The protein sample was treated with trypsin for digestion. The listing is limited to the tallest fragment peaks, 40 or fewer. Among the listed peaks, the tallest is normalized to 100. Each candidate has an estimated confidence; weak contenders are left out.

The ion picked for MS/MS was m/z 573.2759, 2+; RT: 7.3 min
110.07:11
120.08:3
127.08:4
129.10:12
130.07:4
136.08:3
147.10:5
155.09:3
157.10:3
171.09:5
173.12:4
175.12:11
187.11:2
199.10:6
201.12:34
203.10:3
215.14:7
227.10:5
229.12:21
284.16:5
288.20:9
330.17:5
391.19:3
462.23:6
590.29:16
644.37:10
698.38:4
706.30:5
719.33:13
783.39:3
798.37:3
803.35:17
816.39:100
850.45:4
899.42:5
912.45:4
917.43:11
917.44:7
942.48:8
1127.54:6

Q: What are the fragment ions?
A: 175.12 (y1), 201.12 (a2), 215.14 (int. LT), 227.10 (int. PE), 229.12 (b2), 330.17 (b3), 391.19 (y3), 462.23 (y4), 590.29 (y5), 719.33 (y6), 798.37 (y7-H2O), 816.39 (y7), 899.42 (y8-H2O), 917.43 (y8)

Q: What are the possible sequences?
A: DLTPEQATDR, very strong

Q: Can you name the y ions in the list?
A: y1, y3, y4, y5, y6, y7 and y8.

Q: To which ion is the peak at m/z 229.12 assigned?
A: Peak m/z 229.12 -> b2: the first 2 residues (DL), charge 1+.

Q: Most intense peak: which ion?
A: m/z 816.39 = y7; the last 7 residues (PEQATDR), charge 1+.

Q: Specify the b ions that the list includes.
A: b2 and b3.